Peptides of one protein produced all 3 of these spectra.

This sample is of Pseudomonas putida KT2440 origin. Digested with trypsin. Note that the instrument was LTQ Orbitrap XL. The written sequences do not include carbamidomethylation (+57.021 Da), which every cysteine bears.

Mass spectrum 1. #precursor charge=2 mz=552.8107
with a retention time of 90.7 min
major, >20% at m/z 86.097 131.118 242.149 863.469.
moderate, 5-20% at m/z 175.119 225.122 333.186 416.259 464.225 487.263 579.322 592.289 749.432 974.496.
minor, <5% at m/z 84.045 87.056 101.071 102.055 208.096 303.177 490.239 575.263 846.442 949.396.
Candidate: LQNGLYIQR - near certain
Fragment annotation: 84.045 [imm Q-NH3], 86.097 [imm L/I], 87.056 [imm N], 101.071 [imm Q], 175.119 [y1], 225.122 [b2-NH3], 242.149 [b2], 303.177 [y2], 416.259 [y3], 579.322 [y4], 749.432 [y6], 846.442 [y7-NH3], 863.469 [y7], 974.496 [y8-NH3]

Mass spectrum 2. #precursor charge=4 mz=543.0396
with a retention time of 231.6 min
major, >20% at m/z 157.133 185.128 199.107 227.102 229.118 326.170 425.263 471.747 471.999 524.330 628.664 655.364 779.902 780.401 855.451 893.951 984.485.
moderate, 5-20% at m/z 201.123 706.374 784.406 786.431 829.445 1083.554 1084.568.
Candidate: ALTPEVFAEKVEAEMVHLR - near certain
Fragment annotation: 157.133 [a2], 185.128 [b2], 199.107 [internal TP], 201.123 [internal EV-CO], 227.102 [internal PE], 229.118 [internal EV], 326.170 [internal PEV], 425.263 [y3], 471.747 [y16++++], 471.999 [y16++++ isotope], 524.330 [y4], 628.664 [y16+++], 655.364 [y5], 706.374 [y12++], 779.902 [y13++], 780.401 [y13++ isotope], 784.406 [y6], 829.445 [b8], 855.451 [y7], 893.951 [y15++], 984.485 [y8], 1083.554 [y9]

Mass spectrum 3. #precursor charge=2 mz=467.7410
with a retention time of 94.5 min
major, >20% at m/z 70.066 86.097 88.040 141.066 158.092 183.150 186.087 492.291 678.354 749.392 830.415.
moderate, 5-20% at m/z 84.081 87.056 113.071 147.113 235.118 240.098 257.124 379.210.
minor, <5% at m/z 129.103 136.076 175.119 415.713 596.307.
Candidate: NAAGELGFR - near certain
Fragment annotation: 86.097 [imm L/I], 87.056 [a1], 158.092 [a2], 175.119 [y1], 186.087 [b2], 240.098 [b3-NH3], 257.124 [b3], 379.210 [y3], 492.291 [y4], 678.354 [y6], 749.392 [y7]

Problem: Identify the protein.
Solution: Sulphite reductase hemoprotein, beta subunit (cysI, Q88KB9).

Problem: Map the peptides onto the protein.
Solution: LQNGLYIQR (41-49), NAAGELGFR (192-200), ALTPEVFAEKVEAEMVHLR (257-275).

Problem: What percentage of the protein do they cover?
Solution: The covered part amounts to 37 of 550 residues (7%).